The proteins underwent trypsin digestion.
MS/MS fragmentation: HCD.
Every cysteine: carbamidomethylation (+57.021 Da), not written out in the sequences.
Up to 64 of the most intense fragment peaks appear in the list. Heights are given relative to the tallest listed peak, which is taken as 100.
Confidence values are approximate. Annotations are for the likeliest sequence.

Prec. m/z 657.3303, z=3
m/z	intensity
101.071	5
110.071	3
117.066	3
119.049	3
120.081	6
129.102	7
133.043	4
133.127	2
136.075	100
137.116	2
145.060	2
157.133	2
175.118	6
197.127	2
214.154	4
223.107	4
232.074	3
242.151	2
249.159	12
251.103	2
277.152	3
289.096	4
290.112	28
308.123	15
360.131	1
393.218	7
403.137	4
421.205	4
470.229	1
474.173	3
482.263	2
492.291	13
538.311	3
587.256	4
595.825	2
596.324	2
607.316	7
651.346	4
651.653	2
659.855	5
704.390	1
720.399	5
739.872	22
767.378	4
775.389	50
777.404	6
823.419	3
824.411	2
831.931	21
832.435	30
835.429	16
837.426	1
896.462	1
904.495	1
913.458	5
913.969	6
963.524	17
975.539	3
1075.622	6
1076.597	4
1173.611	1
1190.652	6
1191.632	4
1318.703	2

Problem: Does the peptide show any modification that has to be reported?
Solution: Negative.

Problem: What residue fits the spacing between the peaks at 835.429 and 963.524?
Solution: Measured gap 128.095 versus residue mass 128.095: a match to lysine (K).

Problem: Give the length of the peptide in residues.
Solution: The peptide has 17 residues.

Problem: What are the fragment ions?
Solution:
175.118 → y1
393.218 → y3
492.291 → y4
607.316 → y5
720.399 → y6
835.429 → y7
963.524 → y8
482.263 → y8(2+)
1076.597 → y9
1190.652 → y10
595.825 → y10(2+)
1318.703 → y11
659.855 → y11(2+)
739.872 → y12(2+)
775.389 → y13(2+)
831.931 → y14(2+)
913.458 → y15(2+)
145.060 → b2
308.123 → b3
421.205 → b4
1173.611 → y10-NH3
651.346 → y11-NH3(2+)
823.419 → y14-NH3(2+)
290.112 → b3-H2O
117.066 → a2
651.653 → parent-NH3(3+)
223.107 → SY-CO internal
232.074 → AC internal
249.159 → YL-CO internal
251.103 → SY internal
277.152 → YL internal
289.096 → CQ internal
360.131 → ACQ internal
403.137 → CQN internal
474.173 → ACQN internal
101.071 → Imm-Q
120.081 → Imm-F
133.043 → Imm-C(cam)
136.075 → Imm-Y
596.324 → y10(2+)+i
832.435 → y14(2+)+i

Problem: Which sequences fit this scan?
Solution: GSYLACQNIKDLDVFAR 99%

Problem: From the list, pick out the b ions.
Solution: b2, b3 and b4.

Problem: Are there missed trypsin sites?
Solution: It contains 1, located after K10.